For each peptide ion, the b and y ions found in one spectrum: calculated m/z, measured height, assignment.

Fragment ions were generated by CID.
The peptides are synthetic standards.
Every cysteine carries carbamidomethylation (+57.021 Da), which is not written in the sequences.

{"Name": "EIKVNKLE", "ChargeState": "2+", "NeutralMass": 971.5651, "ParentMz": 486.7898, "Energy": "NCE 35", "ions": [[148.060, 61, "y1"], [243.134, 61, "b2"], [261.145, 158, "y2"], [356.721, 37, "b6^2"], [365.727, 378, "y6^2"], [371.229, 85, "b3"], [389.239, 61, "y3"], [413.263, 122, "b7^2"], [422.269, 999, "y7^2"], [470.297, 195, "b4"], [503.282, 171, "y4"], [584.340, 37, "b5"], [602.351, 268, "y5"], [712.435, 110, "b6"], [730.446, 195, "y6"], [825.519, 73, "b7"]]}

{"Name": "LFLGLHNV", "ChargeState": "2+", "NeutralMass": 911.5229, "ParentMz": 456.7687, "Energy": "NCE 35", "ions": [[261.160, 490, "b2"], [326.692, 50, "y6^2"], [369.188, 60, "y3"], [374.244, 130, "b3"], [398.229, 40, "b7^2"], [400.227, 20, "y7^2"], [431.265, 30, "b4"], [482.272, 50, "y4"], [539.294, 390, "y5"], [544.349, 30, "b5"], [652.378, 999, "y6"], [681.408, 20, "b6"], [795.451, 10, "b7"], [799.446, 40, "y7"]]}

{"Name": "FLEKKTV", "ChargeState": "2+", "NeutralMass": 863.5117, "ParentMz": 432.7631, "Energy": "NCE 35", "ions": [[219.134, 120, "y2"], [261.160, 380, "b2"], [302.687, 30, "y5^2"], [323.700, 10, "b5^2"], [347.229, 120, "y3"], [359.229, 240, "y6^2"], [374.224, 589, "b6^2"], [390.202, 110, "b3"], [475.324, 280, "y4"], [518.297, 70, "b4"], [604.366, 999, "y5"], [646.392, 400, "b5"], [717.451, 130, "y6"], [747.440, 110, "b6"]]}

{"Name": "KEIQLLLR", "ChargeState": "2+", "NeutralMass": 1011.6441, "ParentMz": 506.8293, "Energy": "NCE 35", "ions": [[175.119, 81, "y1"], [258.145, 70, "b2"], [288.203, 116, "y2"], [371.229, 105, "b3"], [401.287, 197, "y3"], [419.773, 12, "b7^2"], [442.782, 81, "y7^2"], [499.287, 12, "b4"], [514.371, 256, "y4"], [612.372, 46, "b5"], [642.430, 476, "y5"], [725.456, 58, "b6"], [755.514, 918, "y6"], [838.540, 81, "b7"], [884.556, 999, "y7"]]}

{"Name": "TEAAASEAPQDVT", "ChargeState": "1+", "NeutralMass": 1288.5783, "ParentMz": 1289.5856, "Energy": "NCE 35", "ions": [[559.272, 480, "y5"], [630.309, 210, "y6"], [660.284, 290, "b7"], [731.321, 280, "b8"], [759.352, 30, "y7"], [828.373, 20, "b9"], [846.384, 40, "y8"], [917.421, 40, "y9"], [956.432, 30, "b10"], [988.458, 30, "y10"], [1059.495, 70, "y11"], [1071.459, 100, "b11"], [1170.527, 999, "b12"]]}

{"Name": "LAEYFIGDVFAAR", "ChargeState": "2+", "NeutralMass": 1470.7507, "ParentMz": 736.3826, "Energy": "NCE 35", "ions": [[246.156, 50, "y2"], [314.171, 90, "b3"], [317.193, 120, "y3"], [424.735, 40, "y8^2"], [464.262, 370, "y4"], [477.234, 140, "b4"], [498.269, 10, "y9^2"], [563.330, 999, "y5"], [579.801, 70, "y10^2"], [624.303, 480, "b5"], [644.322, 110, "y11^2"], [678.357, 300, "y6"], [679.841, 80, "y12^2"], [794.408, 150, "b7"], [848.462, 779, "y8"], [909.435, 70, "b8"], [995.531, 539, "y9"], [1008.504, 230, "b9"], [1155.572, 140, "b10"], [1158.594, 210, "y10"], [1226.609, 80, "b11"], [1287.637, 40, "y11"], [1297.646, 60, "b12"]]}

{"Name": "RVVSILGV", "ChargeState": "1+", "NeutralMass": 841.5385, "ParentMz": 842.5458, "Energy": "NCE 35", "ions": [[256.177, 40, "b2"], [288.192, 30, "y3"], [355.245, 100, "b3"], [401.276, 10, "y4"], [442.277, 260, "b4"], [488.308, 20, "y5"], [555.361, 330, "b5"], [587.376, 10, "y6"], [668.445, 549, "b6"], [686.445, 60, "y7"], [725.467, 999, "b7"]]}

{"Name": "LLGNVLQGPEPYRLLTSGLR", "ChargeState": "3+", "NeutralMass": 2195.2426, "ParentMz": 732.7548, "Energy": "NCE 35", "ions": [[227.175, 20, "b2"], [398.240, 20, "b4"], [432.257, 10, "y4"], [458.290, 20, "y8^2"], [497.308, 90, "b5"], [533.304, 40, "y5"], [588.348, 180, "y10^2"], [610.392, 50, "b6"], [646.388, 30, "y6"], [652.870, 20, "y11^2"], [701.396, 200, "y12^2"], [719.396, 30, "b13^2"], [759.472, 20, "y7"], [775.938, 10, "b14^2"], [793.936, 410, "y14^2"], [795.472, 140, "b8"], [832.480, 40, "b15^2"], [850.478, 709, "y15^2"], [900.012, 150, "y16^2"], [926.520, 10, "b17^2"], [957.034, 110, "y17^2"], [985.545, 999, "y18^2"], [1021.568, 20, "b10"], [1042.087, 30, "y19^2"]]}